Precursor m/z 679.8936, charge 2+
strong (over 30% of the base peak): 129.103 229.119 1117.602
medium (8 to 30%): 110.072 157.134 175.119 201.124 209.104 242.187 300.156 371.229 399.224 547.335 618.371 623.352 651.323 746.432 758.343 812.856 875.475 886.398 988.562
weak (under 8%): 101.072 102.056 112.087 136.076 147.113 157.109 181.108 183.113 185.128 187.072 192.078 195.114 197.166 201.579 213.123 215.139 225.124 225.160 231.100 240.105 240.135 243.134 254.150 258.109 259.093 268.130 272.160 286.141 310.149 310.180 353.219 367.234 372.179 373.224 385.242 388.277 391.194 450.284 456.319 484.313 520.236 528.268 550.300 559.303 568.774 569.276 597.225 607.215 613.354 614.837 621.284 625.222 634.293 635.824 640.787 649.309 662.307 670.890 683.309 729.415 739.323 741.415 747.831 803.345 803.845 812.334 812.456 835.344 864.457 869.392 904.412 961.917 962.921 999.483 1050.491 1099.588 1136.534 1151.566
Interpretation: LKELEQAPFKR
P(correct): 0.99
Alternatives: none close
Chemical formula: C62H103N17O17
Theoretical neutral mass: 1357.7718 Da
Mass error: +0.6 ppm
Bonds covered: 9 of 10
Protein: Uncharacterized protein (LtaPh_1612200, A0A640KCQ4)
Precursor neutral mass: 1357.773 Da
Residues the ladder does not order: F9-K10
Assigned peaks: 101.072: imm(Q); 102.056: imm(E); 112.087: imm(R-NH3); 157.109: y1-H2O; 175.119: y1; 225.160: b2-NH3; 242.187: b2; 353.219: b3-H2O; 371.229: b3; 372.179: ELE internal; 373.224: PFK internal; 450.284: y3; 456.319: a4; 484.313: b4; 547.335: y4; 550.300: y9-H2O++; 559.303: y9++; 613.354: b5; 614.837: y10-NH3++; 618.371: y5; 623.352: y10++; 670.890: p-H2O++; 741.415: b6; 746.432: y6; 812.456: b7; 875.475: y7; 988.562: y8; 1099.588: y9-H2O; 1117.602: y9
Likely also present: IDAIEENDHLQHTESER (3+), giving 229.119: b2; 300.156: b3; 391.194: y3; 520.236: y4; 621.284: y5; 758.343: y6; 886.398: y7; 999.483: y8

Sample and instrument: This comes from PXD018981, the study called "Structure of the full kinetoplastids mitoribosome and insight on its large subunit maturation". Species listed for the study: Leishmania tarentolae and Trypanosoma cruzi cruzi. The digestion used trypsin. MS used: Q Exactive.